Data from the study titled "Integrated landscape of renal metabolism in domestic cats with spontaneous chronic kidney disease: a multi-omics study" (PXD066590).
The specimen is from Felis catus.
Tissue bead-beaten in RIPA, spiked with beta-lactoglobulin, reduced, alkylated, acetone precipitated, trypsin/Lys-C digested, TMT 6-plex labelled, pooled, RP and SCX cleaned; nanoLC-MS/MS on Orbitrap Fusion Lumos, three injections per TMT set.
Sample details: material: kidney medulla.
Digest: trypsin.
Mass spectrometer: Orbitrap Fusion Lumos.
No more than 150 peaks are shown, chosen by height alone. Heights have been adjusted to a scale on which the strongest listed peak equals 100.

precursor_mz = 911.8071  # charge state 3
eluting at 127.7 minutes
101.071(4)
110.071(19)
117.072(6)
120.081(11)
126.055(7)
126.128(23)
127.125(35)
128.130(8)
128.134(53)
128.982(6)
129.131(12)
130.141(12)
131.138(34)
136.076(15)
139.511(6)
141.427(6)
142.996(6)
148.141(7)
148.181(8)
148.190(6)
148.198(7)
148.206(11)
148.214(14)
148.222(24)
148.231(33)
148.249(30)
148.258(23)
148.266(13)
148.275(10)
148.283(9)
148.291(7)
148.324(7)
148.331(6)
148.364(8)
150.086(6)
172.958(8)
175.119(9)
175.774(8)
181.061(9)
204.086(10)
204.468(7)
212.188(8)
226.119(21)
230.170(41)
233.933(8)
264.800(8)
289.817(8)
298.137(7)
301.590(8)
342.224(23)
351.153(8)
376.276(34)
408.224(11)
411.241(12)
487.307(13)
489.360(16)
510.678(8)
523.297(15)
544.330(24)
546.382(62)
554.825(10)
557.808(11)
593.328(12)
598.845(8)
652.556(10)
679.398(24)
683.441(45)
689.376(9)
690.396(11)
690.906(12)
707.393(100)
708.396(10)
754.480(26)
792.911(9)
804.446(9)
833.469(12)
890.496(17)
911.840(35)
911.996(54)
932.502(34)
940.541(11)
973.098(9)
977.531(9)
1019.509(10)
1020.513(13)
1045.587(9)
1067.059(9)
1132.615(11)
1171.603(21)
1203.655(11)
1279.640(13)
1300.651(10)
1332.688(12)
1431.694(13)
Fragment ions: imm(Q) = 101.07 | imm(H) = 110.07 | reporter ion = 126.13 | reporter ion = 127.13 | reporter ion = 128.13 | reporter ion = 128.13 | reporter ion = 129.13 | reporter ion = 130.14 | reporter ion = 131.14 | imm(Y) = 136.08 | PQ internal = 226.12 | intact tag = 230.17 | y4(2+) = 342.22 | y1 = 376.28 | b3 = 487.31 | y2 = 489.36 | b4 = 544.33 | y3 = 546.38 | a5 = 679.40 | y4 = 683.44 | b5-H2O = 689.38 | b5 = 707.39 | b5 iso1 = 708.40 | y5 = 754.48 | b6 = 804.45 | b7 = 932.50 | y7 = 940.54 | b8 = 1045.59 | b9 = 1132.62 | y9 = 1171.60 | b10 = 1203.66 | y10 = 1300.65 | y11 = 1431.69
Best hit: [TMT6plex]-TGVGYPQLSAVMEC[Carbamidomethyl]ADAAHGLK[TMT6plex]
Confidence: secure, 99%
Other possibilities: none in contention
Modifications: a TMT 6/10/11-plex tag on the N-terminus, carbamidomethylation on C14 and a TMT 6/10/11-plex tag on K22
Chemical formula: C113[13C]8H195N29[15N]2O36S2
Monoisotopic mass: 2732.4032 Da
Precursor mass error: -1.3 ppm
Intensity explained: 53%
Bond coverage: 17 of 21
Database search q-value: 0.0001
From protein: GMP reductase (GMPR2, A0ABI8A1I7)
Protein's organism: Felis catus
Measured neutral mass: 2732.399 Da
Order taken from the database: T1-V3, C14-A15, D16-A17